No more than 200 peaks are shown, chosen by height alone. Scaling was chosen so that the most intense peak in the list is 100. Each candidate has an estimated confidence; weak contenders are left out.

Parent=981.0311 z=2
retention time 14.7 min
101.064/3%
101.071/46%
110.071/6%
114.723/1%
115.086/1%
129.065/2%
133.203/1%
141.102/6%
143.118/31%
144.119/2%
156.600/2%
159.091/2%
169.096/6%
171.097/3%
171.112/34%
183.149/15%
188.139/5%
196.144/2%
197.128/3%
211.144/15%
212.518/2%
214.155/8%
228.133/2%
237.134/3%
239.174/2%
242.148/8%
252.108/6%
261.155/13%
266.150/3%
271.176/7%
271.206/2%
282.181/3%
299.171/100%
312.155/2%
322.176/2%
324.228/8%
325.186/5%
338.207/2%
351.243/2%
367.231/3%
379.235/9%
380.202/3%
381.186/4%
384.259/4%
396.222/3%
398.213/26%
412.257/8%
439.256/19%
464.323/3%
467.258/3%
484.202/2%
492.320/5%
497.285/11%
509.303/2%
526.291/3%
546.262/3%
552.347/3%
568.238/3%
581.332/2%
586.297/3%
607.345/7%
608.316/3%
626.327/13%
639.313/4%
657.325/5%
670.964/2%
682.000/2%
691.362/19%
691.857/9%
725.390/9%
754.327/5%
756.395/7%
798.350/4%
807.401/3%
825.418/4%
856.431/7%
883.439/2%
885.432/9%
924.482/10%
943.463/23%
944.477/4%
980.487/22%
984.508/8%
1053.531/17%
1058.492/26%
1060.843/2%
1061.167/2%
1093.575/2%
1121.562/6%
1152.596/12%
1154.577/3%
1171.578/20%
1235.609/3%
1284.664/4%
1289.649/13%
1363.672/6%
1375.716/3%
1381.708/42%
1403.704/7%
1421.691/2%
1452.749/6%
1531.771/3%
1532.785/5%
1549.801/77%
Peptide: GLQLPAPLLDSMVEVHNK [0.99]
Molecular formula: C87H145N23O26S | Monoisotopic mass: 1960.0452 Da | Mass error: +1.3 ppm | Share of listed intensity explained: 73% | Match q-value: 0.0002 | Measured neutral mass: 1960.048 Da
Fragment ions:
y(2): 261.155
y(3): 398.213
y(4): 497.285
y(5): 626.327
y(6): 725.390
y(7): 856.431
y(8): 943.463
y(9): 1058.492
y(10): 1171.578
y(10)^2: 586.297
y(11): 1284.664
y(12): 1381.708
y(12)^2: 691.362
y(13): 1452.749
y(14): 1549.801
b(2): 171.112
b(3): 299.171
b(4): 412.257
b(5): 509.303
y(3)-H2O: 380.202
y(3)-NH3: 381.186
y(5)-H2O: 608.316
y(14)-H2O: 1531.771
y(14)-NH3: 1532.785
a(2): 143.118
a(3): 271.176
a(4): 384.259
internal PA-CO: 141.102
internal PA: 169.096
internal LP-CO: 183.149
internal LP: 211.144
internal LQ-CO: 214.155
internal VH: 237.134
internal LQ: 242.148
internal HN: 252.108
internal PAP: 266.150
internal LPA: 282.181
internal PLL: 324.228
internal LPAP: 379.235
internal PLLD: 439.256
internal PAPLL: 492.320
internal PAPLLD: 607.345
internal PLLDSM: 657.325
imm. Q: 101.071
imm. H: 110.071
a(2) isotope: 144.119

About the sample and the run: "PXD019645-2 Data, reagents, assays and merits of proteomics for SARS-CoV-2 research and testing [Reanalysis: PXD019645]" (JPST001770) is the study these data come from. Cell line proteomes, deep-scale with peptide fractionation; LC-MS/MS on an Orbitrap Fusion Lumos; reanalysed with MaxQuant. Proteins were subjected to digestion with trypsin. Acquisition was done on Orbitrap Fusion Lumos.